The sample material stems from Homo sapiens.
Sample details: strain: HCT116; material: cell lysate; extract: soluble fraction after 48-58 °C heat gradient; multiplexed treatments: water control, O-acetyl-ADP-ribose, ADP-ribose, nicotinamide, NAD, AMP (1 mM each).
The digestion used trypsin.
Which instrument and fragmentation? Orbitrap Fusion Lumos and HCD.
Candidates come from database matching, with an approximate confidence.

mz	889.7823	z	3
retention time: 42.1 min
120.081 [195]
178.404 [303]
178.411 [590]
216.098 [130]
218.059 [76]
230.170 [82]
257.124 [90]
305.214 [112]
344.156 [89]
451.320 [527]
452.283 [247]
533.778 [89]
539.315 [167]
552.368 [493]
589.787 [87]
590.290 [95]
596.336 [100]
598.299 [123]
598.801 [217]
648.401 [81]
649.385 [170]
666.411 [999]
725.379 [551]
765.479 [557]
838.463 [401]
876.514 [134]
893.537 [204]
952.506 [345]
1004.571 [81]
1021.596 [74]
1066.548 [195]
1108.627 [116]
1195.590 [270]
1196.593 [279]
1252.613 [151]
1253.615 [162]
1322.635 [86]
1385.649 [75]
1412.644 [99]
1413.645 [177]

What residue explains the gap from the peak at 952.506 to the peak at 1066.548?
The observed gap, 114.042, agrees with the residue mass of asparagine (N), 114.043.

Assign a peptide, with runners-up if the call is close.
[TMTpro]-FSGELNNEGC[Carbamidomethyl]FSQQVNTK[TMTpro]
ID confidence: 99%

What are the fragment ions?
451.320  y1
552.368  y2
666.411  y3
765.479  y4
893.537  y5
1021.596  y6
1108.627  y7
452.283  b1
539.315  b2
596.336  b3
725.379  b4
838.463  b5
952.506  b6
1066.548  b7
1195.590  b8
1252.613  b9
1412.644  b10
648.401  y3-H2O
649.385  y3-NH3
876.514  y5-NH3
1004.571  y6-NH3
216.098  internal-SQ
218.059  internal-GC[Carbamidomethyl]
257.124  internal-QQ
344.156  internal-SQQ
120.081  immonium F
305.214  cleaved tag
1196.593  b8 isotope
1253.615  b9 isotope

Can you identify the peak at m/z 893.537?
m/z 893.537: y5, the last 5 residues (QVNTK), charge 1+.

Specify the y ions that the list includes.
y1, y2, y3, y4, y5, y6 and y7.